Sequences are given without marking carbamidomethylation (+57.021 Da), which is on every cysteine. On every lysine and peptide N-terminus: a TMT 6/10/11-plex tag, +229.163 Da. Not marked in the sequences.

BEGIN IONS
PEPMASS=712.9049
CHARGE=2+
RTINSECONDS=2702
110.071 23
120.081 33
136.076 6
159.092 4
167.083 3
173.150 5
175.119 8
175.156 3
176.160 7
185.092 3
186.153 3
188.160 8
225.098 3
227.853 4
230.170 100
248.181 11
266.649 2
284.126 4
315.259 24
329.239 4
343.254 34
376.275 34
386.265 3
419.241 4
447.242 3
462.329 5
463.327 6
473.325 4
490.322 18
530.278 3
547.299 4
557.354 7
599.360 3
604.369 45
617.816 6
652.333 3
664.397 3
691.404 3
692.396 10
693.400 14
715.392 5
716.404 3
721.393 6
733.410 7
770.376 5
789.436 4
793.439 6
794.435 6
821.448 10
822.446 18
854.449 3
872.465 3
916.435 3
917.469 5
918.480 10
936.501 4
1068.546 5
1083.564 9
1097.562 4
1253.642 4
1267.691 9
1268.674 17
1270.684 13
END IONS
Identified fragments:
376.28	y1 +K
604.37	y3 +PM
733.41	y4 +E
343.25	b1 +L
490.32	b2 +F
692.40	b3 +W(ox)
917.47	y5-18
315.26	a1
462.33	a2
664.40	a3
120.08	imm(F)
159.09	imm(W)
230.17	intact tag
Suggested sequence: LFW(ox)EPMK (prob. 90%)
Modifications: oxidation on W3; Share of listed intensity explained: 51%; Bond coverage: 5 of 6; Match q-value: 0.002; Neutral mass: 1423.795 Da

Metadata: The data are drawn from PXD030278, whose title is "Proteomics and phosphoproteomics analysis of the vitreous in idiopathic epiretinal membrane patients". The sample derives from Homo sapiens. Sample conditions: material: vitreous humor. The peptides come from proteins digested with trypsin. MS2 spectra: HCD, acquired on Orbitrap Exploris 480.